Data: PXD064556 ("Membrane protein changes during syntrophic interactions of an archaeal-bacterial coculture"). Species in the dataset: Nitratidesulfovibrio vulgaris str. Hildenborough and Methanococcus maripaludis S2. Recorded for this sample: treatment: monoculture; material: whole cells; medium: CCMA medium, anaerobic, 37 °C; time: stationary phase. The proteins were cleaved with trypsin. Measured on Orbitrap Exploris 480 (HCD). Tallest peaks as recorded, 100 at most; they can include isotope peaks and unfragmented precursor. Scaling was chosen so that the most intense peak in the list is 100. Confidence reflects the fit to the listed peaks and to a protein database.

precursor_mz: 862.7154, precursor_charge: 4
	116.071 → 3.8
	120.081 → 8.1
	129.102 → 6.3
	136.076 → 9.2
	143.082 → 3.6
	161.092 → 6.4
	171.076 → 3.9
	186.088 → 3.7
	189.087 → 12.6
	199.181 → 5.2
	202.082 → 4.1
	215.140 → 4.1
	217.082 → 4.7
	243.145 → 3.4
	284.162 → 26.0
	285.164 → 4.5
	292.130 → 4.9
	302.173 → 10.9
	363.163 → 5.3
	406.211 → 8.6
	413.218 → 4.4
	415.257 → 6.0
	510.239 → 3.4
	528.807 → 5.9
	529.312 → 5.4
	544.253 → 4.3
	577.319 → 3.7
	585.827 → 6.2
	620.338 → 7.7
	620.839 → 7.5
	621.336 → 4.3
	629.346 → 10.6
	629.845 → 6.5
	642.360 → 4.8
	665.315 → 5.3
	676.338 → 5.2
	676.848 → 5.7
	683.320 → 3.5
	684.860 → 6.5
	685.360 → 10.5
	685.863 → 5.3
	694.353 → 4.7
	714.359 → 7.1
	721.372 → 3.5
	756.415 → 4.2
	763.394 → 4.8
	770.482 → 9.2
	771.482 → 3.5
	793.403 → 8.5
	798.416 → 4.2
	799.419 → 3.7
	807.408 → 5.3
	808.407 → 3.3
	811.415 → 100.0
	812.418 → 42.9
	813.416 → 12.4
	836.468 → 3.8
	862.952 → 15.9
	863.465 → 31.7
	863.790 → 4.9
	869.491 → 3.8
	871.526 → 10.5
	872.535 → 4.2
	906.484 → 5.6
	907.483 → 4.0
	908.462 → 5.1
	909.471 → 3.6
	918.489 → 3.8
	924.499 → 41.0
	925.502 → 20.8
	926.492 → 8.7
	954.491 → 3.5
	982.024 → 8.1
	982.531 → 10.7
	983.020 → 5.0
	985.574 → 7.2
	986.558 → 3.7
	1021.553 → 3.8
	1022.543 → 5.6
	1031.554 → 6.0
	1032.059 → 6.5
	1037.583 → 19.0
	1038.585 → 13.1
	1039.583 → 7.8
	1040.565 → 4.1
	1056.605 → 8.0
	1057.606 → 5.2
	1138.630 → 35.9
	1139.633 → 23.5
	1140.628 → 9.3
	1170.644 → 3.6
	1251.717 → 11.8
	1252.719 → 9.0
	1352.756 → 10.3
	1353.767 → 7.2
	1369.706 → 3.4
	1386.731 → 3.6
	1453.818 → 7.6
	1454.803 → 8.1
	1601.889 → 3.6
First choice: STLLNKLTNANSEVGAYAFTTLTIIPGLMEHK
Estimated confidence: 99%
Calculated mass: 3446.8119 Da; Share of listed intensity explained: 80%; Bonds covered: 22 of 31; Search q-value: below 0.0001; Protein: GTP1/OBG family:ATP/GTP-binding site motif A (P-loop):TGS domain:Small GTP-binding protein domain (MMP1443, Q6LXA9); Organism: Methanococcus maripaludis; Precursor neutral mass: 3446.832 Da; Order not fixed by the main ion series: S1-T2, N5-L7, G15-Y17, A18-F19, G27-L28, E30-K32
Fragment annotation:
| m/z | ion |
|---|---|
| 811.415 | y7 |
| 812.418 | y7 isotope |
| 924.499 | y8 |
| 1138.630 | y10 |
| 284.162 | b3-H2O |
| 1139.633 | y10 isotope |
| 925.502 | y8 isotope |
| 1037.583 | y9 |
| 1038.585 | y9 isotope |
| 189.087 | b2 |
| 813.416 | y7 2nd isotope |
| 1251.717 | y11 |
| 302.173 | b3 |
| 982.531 | y18²⁺ isotope |
| 629.346 | b12²⁺ |
| 685.360 | b13-NH3²⁺ |
| 871.526 | b8 |
| 1352.756 | y12 |
| 1140.628 | y10 2nd isotope |
| 770.482 | b7 |
| 136.076 | Imm-Y |
| 1252.719 | y11 isotope |
| 406.211 | y7²⁺ |
| 793.403 | y7-H2O |
| 120.081 | Imm-F |
| 982.024 | y18²⁺ |
| 1056.605 | b10 |
| 1039.583 | y9 2nd isotope |
| 620.338 | b12-H2O²⁺ |
| 1453.818 | y13 |
| 620.839 | b12-H2O²⁺ isotope |
| 985.574 | b9 |
| 1353.767 | y12 isotope |
| 714.359 | y6 |
| 684.860 | b13-H2O²⁺ |
| 1032.059 | y19²⁺ isotope |
| 629.845 | b12²⁺ isotope |
| 161.092 | a2 |
| 129.102 | y1-H2O |
| 585.827 | b11²⁺ |
| 415.257 | b4 |
| 1031.554 | y19²⁺ |
| 528.807 | b10²⁺ |
| 1022.543 | y19-H2O²⁺ |
| 906.484 | y8-H2O |
| 529.312 | b10²⁺ isotope |
| 685.863 | b13-NH3²⁺ isotope |
| 1057.606 | b10 isotope |
| 292.130 | internal GAY |
| 763.394 | b15-NH3²⁺ |
| 217.082 | internal SE |
| 285.164 | b3-H2O isotope |
| 413.218 | y3 |
| 544.253 | y4 |
| 621.336 | b12-H2O²⁺ 2nd isotope |
| 872.535 | b8 isotope |
| 798.416 | b16-H2O²⁺ |
| 202.082 | internal NS |
| 215.140 | internal TL |
| 907.483 | y8-H2O isotope |
| 171.076 | b2-H2O |
| 836.468 | y15²⁺ |
| 186.088 | internal NA |
| 577.319 | b11-NH3²⁺ |
| 1386.731 | b13 |
| 1170.644 | b11 |
| 771.482 | b7 isotope |
| 243.145 | internal NK |
| 1369.706 | b13-NH3 |